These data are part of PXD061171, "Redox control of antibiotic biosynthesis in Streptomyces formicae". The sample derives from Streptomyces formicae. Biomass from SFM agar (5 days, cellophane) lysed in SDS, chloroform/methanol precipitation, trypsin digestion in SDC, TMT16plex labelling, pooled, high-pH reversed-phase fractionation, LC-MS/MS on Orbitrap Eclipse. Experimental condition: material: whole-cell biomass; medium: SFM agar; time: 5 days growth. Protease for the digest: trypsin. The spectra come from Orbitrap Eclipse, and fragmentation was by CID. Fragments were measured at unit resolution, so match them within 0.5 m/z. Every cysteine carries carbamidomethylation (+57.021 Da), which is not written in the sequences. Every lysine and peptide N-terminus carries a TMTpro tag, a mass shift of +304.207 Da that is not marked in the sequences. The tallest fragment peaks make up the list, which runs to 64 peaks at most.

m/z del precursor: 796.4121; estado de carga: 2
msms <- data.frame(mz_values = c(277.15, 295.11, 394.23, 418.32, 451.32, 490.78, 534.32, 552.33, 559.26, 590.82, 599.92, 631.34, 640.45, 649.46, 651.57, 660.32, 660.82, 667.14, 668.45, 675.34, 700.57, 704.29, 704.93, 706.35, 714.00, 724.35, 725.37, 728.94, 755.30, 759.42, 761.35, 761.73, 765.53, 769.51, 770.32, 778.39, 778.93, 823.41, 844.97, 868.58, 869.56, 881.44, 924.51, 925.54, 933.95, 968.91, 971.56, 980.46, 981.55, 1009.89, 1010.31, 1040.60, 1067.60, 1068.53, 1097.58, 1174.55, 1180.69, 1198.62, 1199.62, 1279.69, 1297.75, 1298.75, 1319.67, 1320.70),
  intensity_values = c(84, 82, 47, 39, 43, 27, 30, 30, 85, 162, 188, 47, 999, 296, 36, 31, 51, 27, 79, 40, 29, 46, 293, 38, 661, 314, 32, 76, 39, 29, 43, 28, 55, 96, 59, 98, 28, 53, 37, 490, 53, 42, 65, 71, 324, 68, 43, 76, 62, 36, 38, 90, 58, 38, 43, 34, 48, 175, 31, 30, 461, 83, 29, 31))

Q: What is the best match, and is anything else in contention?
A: LSYTVGDGTVEF
Probability correct: 0.99

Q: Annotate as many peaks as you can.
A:
640.45 a3
868.58 b5
1297.75 b10
724.35 y7
1198.62 b9
769.51 b4
1040.60 b7
277.15 y2-H2O
1298.75 b10 isotope
295.11 y2
668.45 b3
925.54 b6
924.51 y9
770.32 b4 isotope
823.41 y8
869.56 b5 isotope
1180.69 b9-H2O
394.23 y3
1097.58 b8
418.32 b1
706.35 y7-H2O
1174.55 y11
725.37 y7 isotope
1199.62 b9 isotope
1279.69 b10-H2O
534.32 y5-H2O
552.33 y5

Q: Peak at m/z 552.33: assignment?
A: m/z 552.33 is identified as y5, representing the last 5 residues (GTVEF), charge 1+.